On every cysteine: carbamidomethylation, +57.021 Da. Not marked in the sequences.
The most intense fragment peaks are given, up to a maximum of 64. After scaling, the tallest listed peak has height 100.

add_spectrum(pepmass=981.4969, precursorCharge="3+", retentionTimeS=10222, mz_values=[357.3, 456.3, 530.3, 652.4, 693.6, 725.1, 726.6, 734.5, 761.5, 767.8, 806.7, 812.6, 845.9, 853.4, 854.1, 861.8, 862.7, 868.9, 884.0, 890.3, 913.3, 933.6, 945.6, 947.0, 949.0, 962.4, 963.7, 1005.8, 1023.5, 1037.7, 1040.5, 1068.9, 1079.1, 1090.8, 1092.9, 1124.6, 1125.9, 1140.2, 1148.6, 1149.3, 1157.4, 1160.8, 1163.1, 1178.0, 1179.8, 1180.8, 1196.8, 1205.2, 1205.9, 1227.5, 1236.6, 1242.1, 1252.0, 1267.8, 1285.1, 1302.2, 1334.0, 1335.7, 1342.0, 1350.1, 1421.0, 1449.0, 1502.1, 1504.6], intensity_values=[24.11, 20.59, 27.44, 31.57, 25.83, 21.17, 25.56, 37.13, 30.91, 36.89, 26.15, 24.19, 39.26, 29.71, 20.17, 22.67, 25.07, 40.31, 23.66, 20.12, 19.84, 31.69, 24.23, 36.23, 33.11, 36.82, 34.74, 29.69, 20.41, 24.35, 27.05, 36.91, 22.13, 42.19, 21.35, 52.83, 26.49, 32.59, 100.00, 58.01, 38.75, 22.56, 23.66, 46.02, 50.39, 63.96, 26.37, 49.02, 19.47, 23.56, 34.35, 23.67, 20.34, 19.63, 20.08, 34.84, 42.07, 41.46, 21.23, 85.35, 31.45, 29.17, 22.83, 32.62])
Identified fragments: y3 357.3, b14^2 725.1, y6 734.5, b7 761.5, b17^2 853.4, b8 862.7, b9-H2O 945.6, y18^2 962.4, b9 963.7, y9 1037.7, y10 1124.6, b24^2 1236.6, y24^2 1242.1, b13 1335.7, b26^2 1350.1, b14 1449.0
Best match: VACETTVTTGMALIAGEISTTTYVDIPK
ID confidence: 0.90
PTMs: only the fixed ones
Calculated mass: 2941.4664 Da
Intensity explained: 27%
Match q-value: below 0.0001
Observed mass: 2941.469 Da

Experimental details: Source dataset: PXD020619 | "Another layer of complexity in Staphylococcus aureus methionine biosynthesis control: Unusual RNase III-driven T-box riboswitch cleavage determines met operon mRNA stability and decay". Sample species: Staphylococcus aureus subsp. aureus str. Newman. The study examines how a T-box riboswitch and RNase III/RNase J-mediated RNA decay control the methionine biosynthesis operon metICFE-mdh in Staphylococcus aureus. For proteomics, bacteria grown in chemically defined medium without methionine were given methionine and sampled over time, both for label-free protein quantification and for protein half-life determination by a SILAC-style heavy/light arginine and lysine medium switch. Sample details: strain: Newman; material: cells; medium: chemically defined medium without methionine; treatment: methionine addition after methionine deprivation; dose: 10 mM methionine; time: 240 min after methionine addition; method: Orbitrap Elite, label-free. Digest: trypsin. Peptide fragmentation: CID. The fragment scans are low resolution (about ±0.5 m/z).